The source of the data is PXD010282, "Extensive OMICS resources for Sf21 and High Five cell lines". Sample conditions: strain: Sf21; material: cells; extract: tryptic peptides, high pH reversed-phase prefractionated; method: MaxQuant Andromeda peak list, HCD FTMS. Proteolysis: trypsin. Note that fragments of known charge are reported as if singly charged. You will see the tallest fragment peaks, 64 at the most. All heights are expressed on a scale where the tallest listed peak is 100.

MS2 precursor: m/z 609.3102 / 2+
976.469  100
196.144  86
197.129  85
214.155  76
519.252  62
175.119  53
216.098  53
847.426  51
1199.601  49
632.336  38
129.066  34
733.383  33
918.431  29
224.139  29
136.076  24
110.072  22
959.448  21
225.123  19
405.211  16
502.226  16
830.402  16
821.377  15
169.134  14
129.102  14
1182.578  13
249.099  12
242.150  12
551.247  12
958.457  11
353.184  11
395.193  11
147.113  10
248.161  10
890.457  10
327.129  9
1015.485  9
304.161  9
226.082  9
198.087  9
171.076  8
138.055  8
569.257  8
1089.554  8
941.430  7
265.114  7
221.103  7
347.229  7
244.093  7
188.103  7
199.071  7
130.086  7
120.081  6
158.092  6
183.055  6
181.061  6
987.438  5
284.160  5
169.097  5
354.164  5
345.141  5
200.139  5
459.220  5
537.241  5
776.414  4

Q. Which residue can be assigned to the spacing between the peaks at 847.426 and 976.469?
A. The gap equals 129.043 and corresponds to glutamate (E), which has a residue mass of 129.043.

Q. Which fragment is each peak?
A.
175.119,y(1) +R
304.161,y(2) +E
405.211,y(3) +T
519.252,y(4) +N
632.336,y(5) +I
733.383,y(6) +T
847.426,y(7) +N
976.469,y(8) +E
1089.554,y(9) +I
242.150,b(2) +QI
158.092,y(1)-NH3
502.226,y(4)-NH3
830.402,y(7)-NH3
958.457,y(8)-H2O
959.448,y(8)-NH3
224.139,b(2)-H2O
225.123,b(2)-NH3
353.184,b(3)-H2O
354.164,b(3)-NH3
569.257,b(5)-NH3
214.155,a(2)
188.103,internal NT-CO
198.087,internal NT-H2O
216.098,internal NT
226.082,internal EN-H2O
244.093,internal EN
327.129,internal ENT-H2O
345.141,internal ENT

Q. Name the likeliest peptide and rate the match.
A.
* QIENTINTER [99%]

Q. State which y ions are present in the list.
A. y1, y2, y3, y4, y5, y6, y7, y8 and y9.

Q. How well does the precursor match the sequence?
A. With a calculated m/z of 609.3097, the error comes to +0.9 ppm.